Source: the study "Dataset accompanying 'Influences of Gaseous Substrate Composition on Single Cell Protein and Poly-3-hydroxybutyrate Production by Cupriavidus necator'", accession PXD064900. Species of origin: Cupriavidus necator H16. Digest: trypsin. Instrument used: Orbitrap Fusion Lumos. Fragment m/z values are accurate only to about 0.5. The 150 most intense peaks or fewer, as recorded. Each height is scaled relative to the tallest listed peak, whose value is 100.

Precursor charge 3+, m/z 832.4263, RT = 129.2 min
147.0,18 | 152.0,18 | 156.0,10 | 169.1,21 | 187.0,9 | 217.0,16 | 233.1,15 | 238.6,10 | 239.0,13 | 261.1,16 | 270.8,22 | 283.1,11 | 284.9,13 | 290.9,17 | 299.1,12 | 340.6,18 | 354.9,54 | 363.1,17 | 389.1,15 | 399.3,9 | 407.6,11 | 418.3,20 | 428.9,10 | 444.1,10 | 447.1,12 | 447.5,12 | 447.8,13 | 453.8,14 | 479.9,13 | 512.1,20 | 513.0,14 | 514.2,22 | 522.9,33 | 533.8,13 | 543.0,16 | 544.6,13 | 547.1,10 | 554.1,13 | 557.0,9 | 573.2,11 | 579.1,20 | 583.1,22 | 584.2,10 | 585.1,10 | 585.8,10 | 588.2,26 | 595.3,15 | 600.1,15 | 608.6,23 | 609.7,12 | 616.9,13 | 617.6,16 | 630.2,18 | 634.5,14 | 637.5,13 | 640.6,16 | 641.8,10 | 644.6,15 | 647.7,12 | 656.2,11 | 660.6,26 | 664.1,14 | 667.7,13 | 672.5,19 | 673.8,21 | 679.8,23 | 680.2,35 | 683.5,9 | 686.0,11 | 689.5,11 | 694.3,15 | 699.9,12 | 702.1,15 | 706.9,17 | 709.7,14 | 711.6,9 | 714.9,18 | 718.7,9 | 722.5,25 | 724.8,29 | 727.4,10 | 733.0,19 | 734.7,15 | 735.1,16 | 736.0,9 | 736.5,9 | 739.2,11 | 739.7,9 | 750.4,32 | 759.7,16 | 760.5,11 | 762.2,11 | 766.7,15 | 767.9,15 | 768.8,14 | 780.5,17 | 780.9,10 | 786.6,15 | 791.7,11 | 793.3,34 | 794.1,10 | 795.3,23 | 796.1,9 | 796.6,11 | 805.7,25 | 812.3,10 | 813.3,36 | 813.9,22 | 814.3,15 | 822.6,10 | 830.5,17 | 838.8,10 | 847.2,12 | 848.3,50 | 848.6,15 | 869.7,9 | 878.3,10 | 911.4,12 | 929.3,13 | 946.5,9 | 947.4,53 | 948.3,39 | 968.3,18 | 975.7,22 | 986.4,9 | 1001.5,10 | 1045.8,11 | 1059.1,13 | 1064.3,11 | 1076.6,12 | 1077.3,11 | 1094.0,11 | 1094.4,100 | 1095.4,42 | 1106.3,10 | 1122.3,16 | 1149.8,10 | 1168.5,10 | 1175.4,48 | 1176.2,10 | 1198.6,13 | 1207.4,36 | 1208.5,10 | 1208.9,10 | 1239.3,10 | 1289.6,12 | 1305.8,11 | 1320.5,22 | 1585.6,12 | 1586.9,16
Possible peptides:
  TEPNATQAPPPAILFVDDEATAVK: 90%
Mods: none
Error: -0.8 ppm
Share of listed intensity explained: 21%
Cleavages seen: 8 of 23
Source protein: Response regulator (H16_A3117, Q0K729)
Protein's organism: Cupriavidus necator
Neutral mass: 2494.257 Da
Residues whose order the peaks leave open: T1-A8, P10-A12, D17-V23
Identified fragments: y1 (147.0); y3-H2O (299.1); b12++ (588.2); y15++ (793.3); b8 (813.3); y8 (848.3); y9-H2O (929.3); y9 (947.4); y9 13C (948.3); y10 (1094.4); y10 13C (1095.4); b12 (1175.4); y11 (1207.4); y11 13C (1208.5); y12 (1320.5)